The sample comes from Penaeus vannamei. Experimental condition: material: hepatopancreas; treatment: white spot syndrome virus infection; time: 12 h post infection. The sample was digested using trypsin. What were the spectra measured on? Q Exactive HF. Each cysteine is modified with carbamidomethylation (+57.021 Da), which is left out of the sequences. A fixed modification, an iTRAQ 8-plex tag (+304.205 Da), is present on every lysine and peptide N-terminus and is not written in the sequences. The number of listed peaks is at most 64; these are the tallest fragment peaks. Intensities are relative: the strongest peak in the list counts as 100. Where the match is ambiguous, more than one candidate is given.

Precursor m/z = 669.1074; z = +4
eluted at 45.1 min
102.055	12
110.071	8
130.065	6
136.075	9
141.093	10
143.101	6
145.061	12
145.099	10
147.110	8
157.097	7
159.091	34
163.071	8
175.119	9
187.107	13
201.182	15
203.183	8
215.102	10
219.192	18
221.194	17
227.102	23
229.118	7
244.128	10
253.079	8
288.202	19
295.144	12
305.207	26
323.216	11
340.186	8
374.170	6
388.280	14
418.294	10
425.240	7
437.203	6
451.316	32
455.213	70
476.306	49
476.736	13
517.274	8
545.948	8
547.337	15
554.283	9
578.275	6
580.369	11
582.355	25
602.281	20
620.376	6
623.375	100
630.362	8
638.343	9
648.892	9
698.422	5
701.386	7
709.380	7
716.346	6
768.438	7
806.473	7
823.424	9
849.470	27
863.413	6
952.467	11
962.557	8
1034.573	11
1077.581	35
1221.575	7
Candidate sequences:
  LEPYKGVMDDDTALNDIR | 90%
Chemical formula: C102[13C]14H189N29[15N]2O38S; Precursor error: +2.4 ppm; Matched intensity: 13%; Bond coverage: 10 of 17; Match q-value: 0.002; Protein: Putative vitelline membrane outer layer protein 1-like (C7M84_024058, A0A423U2A3); Residues: 287-304; Protein's organism: Penaeus vannamei; Order taken from the database: P3-K5, M8-T12, N15-D16
Assigned peaks: immonium E (102.055) | immonium Y (136.075) | y1 (175.119) | y2 (288.202) | b1 (418.294) | y4 (517.274) | b2 (547.337) | b5^2 (620.376) | y5 (630.362) | b6^2 (648.892) | b7^2 (698.422) | y6 (701.386)